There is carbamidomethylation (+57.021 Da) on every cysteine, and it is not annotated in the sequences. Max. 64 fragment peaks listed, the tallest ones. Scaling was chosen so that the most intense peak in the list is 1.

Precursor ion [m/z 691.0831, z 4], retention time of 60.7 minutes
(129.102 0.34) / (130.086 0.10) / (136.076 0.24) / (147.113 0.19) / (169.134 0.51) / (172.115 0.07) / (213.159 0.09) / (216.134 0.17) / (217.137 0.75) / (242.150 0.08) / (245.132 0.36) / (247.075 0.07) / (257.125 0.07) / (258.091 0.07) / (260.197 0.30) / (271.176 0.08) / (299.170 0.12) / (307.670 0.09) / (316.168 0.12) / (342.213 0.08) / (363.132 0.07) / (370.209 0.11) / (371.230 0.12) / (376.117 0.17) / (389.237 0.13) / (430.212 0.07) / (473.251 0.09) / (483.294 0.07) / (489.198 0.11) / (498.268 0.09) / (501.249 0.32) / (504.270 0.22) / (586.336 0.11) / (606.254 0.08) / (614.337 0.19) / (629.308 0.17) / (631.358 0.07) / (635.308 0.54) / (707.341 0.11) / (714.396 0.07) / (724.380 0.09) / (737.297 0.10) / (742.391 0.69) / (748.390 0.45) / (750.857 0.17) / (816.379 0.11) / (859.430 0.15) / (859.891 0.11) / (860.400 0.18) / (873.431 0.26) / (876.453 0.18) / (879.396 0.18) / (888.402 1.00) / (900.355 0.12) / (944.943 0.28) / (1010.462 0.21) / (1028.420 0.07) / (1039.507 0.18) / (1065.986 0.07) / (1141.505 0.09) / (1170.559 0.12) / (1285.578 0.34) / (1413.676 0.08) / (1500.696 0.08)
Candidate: IMAAGGLQMIGSMSKDMYQIMDEIK
Certainty: near certain
PTMs: none; Share of listed intensity explained: 84%; Backbone bonds with an ion: 21 of 24; From protein: Alanine--glyoxylate aminotransferase (AGXT, P21549); Protein's organism: Homo sapiens; Residues whose order the peaks leave open: I1-M2, A4-G6
Explained peaks:
  129.10 y(1)-H2O
  130.09 y(1)-NH3
  136.08 Imm-Y
  147.11 y(1)
  216.13 SK internal
  217.14 a(2)
  242.15 LQ internal
  245.13 b(2)
  247.08 DM internal
  257.13 AAGG internal
  260.20 y(2)
  299.17 GLQ internal
  316.17 b(3)
  363.13 GSMS internal
  371.23 y(3)-H2O
  376.12 MDE internal
  389.24 y(3)
  430.21 y(7)-NH3 2+
  473.25 a(6)
  489.20 IMDE internal
  501.25 b(6)
  504.27 y(4)
  586.34 a(7)
  614.34 b(7)
  635.31 y(5)
  707.34 y(11) 2+
  714.40 a(8)
  724.38 b(8)-H2O
  742.39 b(8)
  748.39 y(6)
  750.86 y(12) 2+
  816.38 y(13) 2+
  859.43 y(7)-NH3
  859.89 y(14) 2+
  860.40 y(14) 2+ M+1
  873.43 b(9)
  876.45 y(7)
  879.40 y(15)-H2O 2+
  888.40 y(15) 2+
  944.94 y(16) 2+
  1010.46 y(17) 2+
  1039.51 y(8)
  1065.99 y(18)-NH3 2+
  1170.56 y(9)
  1285.58 y(10)
  1413.68 y(11)
  1500.70 y(12)

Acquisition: Sample species: Homo sapiens. Protease for the digest: trypsin. Peptide fragmentation: HCD.